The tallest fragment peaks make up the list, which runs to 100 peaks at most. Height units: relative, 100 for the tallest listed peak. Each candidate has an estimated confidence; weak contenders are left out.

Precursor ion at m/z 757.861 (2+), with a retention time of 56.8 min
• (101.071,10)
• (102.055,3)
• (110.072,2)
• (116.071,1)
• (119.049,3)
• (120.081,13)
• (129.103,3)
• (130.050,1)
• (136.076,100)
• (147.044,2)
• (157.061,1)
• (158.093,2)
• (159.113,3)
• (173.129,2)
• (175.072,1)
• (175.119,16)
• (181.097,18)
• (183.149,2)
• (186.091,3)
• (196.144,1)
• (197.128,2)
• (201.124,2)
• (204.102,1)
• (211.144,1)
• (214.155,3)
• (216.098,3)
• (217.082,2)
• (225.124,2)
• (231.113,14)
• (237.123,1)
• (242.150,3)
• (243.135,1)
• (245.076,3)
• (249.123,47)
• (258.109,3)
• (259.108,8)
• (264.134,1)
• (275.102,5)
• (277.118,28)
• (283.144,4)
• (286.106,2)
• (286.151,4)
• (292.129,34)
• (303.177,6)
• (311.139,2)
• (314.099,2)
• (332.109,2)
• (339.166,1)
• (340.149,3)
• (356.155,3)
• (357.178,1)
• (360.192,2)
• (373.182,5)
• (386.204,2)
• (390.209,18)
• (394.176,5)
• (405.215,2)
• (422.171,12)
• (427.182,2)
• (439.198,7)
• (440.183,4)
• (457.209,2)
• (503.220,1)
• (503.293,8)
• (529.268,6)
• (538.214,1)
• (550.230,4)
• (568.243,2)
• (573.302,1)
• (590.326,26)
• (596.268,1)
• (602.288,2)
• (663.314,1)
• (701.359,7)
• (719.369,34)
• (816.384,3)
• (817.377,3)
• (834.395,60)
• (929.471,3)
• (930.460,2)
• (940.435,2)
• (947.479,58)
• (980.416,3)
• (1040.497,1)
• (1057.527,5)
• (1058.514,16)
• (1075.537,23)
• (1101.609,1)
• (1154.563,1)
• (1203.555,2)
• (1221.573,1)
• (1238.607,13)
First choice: EFYQLDESLSQR (confidence 0.99)
Modified residues: none | Share of listed intensity explained: 85% | Backbone bonds with an ion: 10 of 11 | Order not shown by the fragments: E1-F2
Matched peaks:
101.071 Imm-Q
102.055 a(1)
120.081 Imm-F
136.076 Imm-Y
158.093 y(1)-17
173.129 int SL-28
175.119 y(1)
201.124 int SL
214.155 int QL-28
216.098 int SQ
217.082 int ES
242.150 int QL
245.076 int DE
249.123 a(2)
259.108 b(2)-18
264.134 int YQ-28
277.118 b(2)
283.144 int FY-28
286.151 y(2)-17
292.129 int YQ
303.177 y(2)
311.139 int FY
314.099 int DES-18
332.109 int DES
357.178 int QLD
360.192 y(6)(2+)
373.182 y(3)-17
390.209 y(3)
405.215 int YQL
422.171 b(3)-18
439.198 int FYQ
440.183 b(3)
503.293 y(4)
529.268 y(9)-18(2+)
550.230 b(4)-18
568.243 b(4)
573.302 y(5)-17
590.326 y(5)
663.314 b(5)-18
701.359 y(6)-18
719.369 y(6)
816.384 y(7)-18
817.377 y(7)-17
834.395 y(7)
929.471 y(8)-18
930.460 y(8)-17
947.479 y(8)
1057.527 y(9)-18
1058.514 y(9)-17
1075.537 y(9)
1221.573 y(10)-17
1238.607 y(10)

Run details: In terms of species, the sample is from Drosophila melanogaster. Cleavage enzyme: trypsin. MS instrument: Q Exactive | fragmentation: HCD.